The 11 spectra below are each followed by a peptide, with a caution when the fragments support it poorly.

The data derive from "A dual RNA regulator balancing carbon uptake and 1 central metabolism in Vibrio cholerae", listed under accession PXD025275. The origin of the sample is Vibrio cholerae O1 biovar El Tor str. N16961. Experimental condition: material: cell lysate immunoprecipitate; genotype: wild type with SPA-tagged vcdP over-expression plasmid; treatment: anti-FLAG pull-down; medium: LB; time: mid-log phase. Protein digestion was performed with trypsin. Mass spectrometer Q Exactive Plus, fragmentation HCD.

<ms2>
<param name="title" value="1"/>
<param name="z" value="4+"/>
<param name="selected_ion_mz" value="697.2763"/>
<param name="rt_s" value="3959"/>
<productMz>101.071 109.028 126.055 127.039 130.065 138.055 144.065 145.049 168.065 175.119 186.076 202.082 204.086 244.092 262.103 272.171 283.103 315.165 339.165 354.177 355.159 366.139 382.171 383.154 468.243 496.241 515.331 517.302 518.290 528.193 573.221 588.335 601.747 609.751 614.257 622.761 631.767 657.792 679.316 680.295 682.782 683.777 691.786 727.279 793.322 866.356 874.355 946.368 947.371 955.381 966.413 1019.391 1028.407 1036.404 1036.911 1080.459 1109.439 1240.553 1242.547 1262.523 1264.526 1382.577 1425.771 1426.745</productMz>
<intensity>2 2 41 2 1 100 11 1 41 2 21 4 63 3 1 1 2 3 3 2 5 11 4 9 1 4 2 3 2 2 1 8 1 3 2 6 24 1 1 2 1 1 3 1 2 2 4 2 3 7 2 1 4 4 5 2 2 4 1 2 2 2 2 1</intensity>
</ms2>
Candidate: unknown
Observed mass: 2785.076 Da

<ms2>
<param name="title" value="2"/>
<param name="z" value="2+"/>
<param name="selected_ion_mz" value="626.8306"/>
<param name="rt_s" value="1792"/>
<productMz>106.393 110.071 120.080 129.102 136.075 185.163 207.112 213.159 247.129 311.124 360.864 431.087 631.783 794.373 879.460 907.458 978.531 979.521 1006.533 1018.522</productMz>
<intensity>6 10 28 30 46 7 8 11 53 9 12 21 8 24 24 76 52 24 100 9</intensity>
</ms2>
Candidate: no peptide assigned
Observed mass: 1251.647 Da

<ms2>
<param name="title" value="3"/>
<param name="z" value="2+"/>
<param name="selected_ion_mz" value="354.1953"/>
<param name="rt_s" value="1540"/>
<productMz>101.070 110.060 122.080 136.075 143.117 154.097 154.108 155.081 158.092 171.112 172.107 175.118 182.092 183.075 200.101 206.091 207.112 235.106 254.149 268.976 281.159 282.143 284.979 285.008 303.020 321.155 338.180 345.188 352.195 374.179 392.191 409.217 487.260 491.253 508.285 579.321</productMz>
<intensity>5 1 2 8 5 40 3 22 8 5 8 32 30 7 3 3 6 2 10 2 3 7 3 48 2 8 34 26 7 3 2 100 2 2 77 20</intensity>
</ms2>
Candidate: no peptide assigned
Observed mass: 706.376 Da

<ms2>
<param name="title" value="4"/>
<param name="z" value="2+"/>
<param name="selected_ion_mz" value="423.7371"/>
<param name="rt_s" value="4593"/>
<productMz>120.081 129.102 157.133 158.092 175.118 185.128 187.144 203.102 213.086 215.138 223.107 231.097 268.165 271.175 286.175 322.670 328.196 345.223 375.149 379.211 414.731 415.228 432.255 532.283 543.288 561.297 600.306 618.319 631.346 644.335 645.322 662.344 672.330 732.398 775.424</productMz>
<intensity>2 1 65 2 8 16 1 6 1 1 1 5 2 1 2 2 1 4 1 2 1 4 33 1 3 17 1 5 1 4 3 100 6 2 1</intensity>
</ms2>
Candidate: unidentified
Observed mass: 845.460 Da

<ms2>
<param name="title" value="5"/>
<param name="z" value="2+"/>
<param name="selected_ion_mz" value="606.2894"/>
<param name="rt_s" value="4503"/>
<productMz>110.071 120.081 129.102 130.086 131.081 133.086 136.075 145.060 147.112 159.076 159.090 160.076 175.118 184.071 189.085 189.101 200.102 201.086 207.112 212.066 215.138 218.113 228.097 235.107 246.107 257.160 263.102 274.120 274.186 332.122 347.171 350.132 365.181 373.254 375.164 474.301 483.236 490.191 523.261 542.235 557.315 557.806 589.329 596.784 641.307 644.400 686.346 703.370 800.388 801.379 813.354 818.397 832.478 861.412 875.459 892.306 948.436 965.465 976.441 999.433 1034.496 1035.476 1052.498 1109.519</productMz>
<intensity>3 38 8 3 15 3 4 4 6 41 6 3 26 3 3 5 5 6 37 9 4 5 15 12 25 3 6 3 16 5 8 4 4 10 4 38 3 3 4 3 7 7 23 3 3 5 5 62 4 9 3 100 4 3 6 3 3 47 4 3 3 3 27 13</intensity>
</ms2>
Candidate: TGSFDNDTVVR at M+1 - 0.90
Bond coverage: 10 of 10
Observed mass: 1210.564 Da (M+1 peak)
Marked peaks:
ion	m/z
Imm-F	120.081
a2	131.081
int. GS	145.060
b2	159.076
y1	175.118
int. SF-CO	207.112
a3	218.113
b3-H2O	228.097
int. SF	235.107
b3	246.107
y2-NH3	257.160
int. FD	263.102
y2	274.186
int. SFD-H2O	332.122
int. SFD	350.132
y3	373.254
b4-H2O	375.164
y4	474.301
y8^2	483.236
b5-H2O	490.191
y5	589.329
parent-H2O^2	596.784
y6-NH3	686.346
y6	703.370
y7-H2O	800.388
y7	818.397
y8-NH3	948.436
y8	965.465
y9-H2O	1034.496
y9-NH3	1035.476
y9	1052.498
y10	1109.519

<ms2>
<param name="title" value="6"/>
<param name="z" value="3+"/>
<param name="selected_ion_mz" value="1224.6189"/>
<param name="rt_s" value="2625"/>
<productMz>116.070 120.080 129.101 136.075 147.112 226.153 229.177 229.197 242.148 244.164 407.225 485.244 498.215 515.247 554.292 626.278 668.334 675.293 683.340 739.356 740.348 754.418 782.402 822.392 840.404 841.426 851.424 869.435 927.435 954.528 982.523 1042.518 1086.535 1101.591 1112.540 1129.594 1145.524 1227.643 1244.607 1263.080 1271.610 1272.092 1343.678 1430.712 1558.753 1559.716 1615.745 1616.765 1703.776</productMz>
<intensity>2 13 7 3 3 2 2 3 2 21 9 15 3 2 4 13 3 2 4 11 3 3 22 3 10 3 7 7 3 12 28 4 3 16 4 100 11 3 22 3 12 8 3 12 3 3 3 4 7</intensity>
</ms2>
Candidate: no peptide assigned
Observed mass: 3670.835 Da

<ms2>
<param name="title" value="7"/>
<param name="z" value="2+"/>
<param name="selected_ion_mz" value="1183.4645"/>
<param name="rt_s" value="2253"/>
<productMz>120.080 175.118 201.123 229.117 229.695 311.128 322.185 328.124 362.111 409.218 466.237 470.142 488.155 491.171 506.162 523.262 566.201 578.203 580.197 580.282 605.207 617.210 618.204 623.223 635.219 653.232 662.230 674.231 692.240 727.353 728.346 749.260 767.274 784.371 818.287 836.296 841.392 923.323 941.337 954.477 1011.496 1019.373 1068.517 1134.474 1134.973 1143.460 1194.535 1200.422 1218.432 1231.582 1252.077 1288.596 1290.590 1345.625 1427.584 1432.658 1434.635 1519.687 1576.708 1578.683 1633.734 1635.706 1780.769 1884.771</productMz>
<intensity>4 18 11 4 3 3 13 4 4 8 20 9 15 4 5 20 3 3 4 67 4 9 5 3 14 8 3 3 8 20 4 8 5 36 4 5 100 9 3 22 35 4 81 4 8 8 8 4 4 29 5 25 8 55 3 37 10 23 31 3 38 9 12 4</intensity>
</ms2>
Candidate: no reliable match
Observed mass: 2364.914 Da

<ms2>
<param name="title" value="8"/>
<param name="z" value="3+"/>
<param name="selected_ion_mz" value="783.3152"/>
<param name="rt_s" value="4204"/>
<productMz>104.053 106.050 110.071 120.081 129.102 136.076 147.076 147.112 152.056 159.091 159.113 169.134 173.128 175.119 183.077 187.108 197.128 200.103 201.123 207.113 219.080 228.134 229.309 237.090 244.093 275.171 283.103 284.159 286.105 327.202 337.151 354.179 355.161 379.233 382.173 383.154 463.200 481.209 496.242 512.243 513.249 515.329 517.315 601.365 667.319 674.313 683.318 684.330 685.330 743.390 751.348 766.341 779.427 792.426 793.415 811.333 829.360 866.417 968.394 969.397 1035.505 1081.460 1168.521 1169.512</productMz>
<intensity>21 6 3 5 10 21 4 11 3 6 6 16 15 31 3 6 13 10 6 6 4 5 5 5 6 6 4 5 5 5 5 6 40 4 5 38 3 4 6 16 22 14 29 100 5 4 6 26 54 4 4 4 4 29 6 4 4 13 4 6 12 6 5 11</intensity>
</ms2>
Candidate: unidentified
Observed mass: 2346.924 Da

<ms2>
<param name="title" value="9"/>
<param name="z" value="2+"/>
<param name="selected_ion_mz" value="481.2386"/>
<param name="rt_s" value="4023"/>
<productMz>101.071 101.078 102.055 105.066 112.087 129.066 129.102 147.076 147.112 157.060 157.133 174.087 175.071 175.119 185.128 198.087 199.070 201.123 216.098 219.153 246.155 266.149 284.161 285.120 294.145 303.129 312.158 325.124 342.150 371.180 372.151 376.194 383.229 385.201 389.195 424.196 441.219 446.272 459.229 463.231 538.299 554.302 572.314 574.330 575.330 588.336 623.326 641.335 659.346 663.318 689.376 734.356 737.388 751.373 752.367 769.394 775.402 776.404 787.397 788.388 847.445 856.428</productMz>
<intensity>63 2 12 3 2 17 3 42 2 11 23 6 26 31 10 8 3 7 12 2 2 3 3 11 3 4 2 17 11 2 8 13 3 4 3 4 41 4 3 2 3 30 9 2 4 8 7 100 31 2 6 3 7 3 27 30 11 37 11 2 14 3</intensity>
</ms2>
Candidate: no peptide assigned
Observed mass: 960.463 Da

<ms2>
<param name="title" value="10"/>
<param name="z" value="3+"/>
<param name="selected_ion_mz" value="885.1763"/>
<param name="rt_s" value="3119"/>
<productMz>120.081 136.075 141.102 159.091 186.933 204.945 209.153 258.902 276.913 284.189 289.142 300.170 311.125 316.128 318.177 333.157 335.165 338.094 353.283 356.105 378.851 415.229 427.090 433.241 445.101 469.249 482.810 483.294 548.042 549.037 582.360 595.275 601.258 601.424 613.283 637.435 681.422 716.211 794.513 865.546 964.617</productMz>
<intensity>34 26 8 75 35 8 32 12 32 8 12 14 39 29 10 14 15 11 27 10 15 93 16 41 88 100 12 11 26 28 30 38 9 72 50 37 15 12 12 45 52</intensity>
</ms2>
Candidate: AGLQLVVIAVLLGYFFSGLFVLWGA - 0.90
Bond coverage: 7 of 24
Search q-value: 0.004
Observed mass: 2652.507 Da
Marked peaks:
ion	m/z
Imm-F	120.081
Imm-Y	136.075
Imm-W	159.091
y3	333.157
b5	483.294
b6	582.360
b7	681.422
b8	794.513
b9	865.546
b10	964.617

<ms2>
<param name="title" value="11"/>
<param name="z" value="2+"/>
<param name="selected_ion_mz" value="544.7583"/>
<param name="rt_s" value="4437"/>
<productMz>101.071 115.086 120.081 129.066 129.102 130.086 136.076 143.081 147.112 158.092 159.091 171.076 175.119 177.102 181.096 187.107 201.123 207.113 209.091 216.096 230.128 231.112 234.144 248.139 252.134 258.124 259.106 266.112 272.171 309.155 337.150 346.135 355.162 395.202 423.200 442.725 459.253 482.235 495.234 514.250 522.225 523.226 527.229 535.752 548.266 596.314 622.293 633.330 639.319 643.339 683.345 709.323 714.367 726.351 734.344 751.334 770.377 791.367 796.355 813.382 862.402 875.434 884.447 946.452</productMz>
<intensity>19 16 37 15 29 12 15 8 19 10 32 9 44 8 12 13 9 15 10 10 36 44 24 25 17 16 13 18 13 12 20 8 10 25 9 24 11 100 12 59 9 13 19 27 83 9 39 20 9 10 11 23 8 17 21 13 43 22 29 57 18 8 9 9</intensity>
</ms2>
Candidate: EPAGWGEQSK - 0.90
Bond coverage: 6 of 9
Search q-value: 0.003
Observed mass: 1087.502 Da
Marked peaks:
ion	m/z
Imm-Q	101.071
y1-H2O	129.102
y1-NH3	130.086
y1	147.112
Imm-W	159.091
b2-H2O	209.091
y2	234.144
b4-H2O	337.150
b4	355.162
b5-H2O	523.226
parent-H2O^2	535.752
y5	548.266
y6	734.344
y7	791.367
y8	862.402